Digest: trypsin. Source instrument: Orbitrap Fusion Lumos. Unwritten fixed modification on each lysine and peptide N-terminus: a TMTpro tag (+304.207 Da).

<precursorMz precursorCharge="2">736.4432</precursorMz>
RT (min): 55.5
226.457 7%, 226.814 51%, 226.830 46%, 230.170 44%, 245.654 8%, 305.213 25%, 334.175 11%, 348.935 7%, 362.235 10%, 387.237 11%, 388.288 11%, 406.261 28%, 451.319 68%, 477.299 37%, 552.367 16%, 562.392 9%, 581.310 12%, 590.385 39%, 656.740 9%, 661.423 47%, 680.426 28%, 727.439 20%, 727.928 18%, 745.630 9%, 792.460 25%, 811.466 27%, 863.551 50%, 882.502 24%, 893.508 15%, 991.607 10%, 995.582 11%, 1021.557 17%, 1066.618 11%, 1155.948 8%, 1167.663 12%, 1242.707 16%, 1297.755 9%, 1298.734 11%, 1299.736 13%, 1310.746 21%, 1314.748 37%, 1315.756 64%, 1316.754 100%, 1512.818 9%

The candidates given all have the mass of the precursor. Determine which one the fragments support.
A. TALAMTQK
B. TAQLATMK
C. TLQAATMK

It is A, TALAMTQK. Matched b and y ions stand at 13 for A, 6 for B and 4 for C.

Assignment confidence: very strong, 99%
Assignments: 305.213 -> tag ion; 406.261 -> b1; 451.319 -> y1; 477.299 -> b2; 562.392 -> a3; 590.385 -> b3; 661.423 -> b4; 680.426 -> y3; 727.439 -> prec-H2O^2+; 727.928 -> prec-NH3^2+; 792.460 -> b5; 811.466 -> y4; 882.502 -> y5; 893.508 -> b6; 995.582 -> y6; 1021.557 -> b7; 1066.618 -> y7